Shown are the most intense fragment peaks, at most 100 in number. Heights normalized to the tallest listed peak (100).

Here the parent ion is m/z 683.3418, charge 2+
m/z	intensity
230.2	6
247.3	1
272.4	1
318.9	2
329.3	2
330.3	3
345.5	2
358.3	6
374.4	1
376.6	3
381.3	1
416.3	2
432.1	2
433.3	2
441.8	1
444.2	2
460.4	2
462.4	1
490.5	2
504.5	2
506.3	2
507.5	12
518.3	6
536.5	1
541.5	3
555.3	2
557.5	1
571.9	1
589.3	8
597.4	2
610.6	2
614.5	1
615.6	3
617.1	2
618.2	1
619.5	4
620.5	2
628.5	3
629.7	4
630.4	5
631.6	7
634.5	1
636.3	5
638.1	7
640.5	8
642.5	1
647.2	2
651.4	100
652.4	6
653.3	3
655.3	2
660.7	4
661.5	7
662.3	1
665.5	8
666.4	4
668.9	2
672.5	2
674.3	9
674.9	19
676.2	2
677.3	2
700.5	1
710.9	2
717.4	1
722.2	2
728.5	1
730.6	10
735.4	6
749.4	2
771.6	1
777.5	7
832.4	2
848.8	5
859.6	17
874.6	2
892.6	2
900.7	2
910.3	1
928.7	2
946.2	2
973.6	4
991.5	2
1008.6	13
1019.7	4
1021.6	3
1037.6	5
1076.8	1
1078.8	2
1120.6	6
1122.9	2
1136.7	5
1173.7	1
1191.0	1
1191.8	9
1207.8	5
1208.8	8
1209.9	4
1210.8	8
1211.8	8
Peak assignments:
b1	358.3
y4	507.5
b2	518.3
b3	631.6
prec-18^2	674.3
b4	730.6
y6	735.4
b5	859.6
y8	1008.6
b6	1019.7
b7	1120.6
b8	1191.8
Peptide: [+229.1629]-QC[+57.0215]IVEC[+57.0215]TAR
Confidence in the match: 0.99
Alternatives: none close
PTMs: a TMT 6/10/11-plex tag on the N-terminus, carbamidomethylation on C2 and carbamidomethylation on C6
Elemental formula: C52[13C]4H97N16[15N]O18S2
Theoretical neutral mass: 1364.6743 Da
Bonds covered: 8 of 8
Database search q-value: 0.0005
Species: Mus musculus
Measured neutral mass: 1364.669 Da
Order taken from the database: none

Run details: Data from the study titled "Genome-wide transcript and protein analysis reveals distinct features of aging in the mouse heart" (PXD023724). Organism(s): Mus musculus. Experimental condition: strain: Diversity Outbred; material: heart; mixed in run: 10 mice of ages 6, 12 and 18 months, both sexes. Digestion of the proteins employed trypsin. The peptide ions were fragmented by CID; the mass spectrometer was Orbitrap Fusion. Low-resolution MS/MS; allow 0.5 m/z on fragment masses.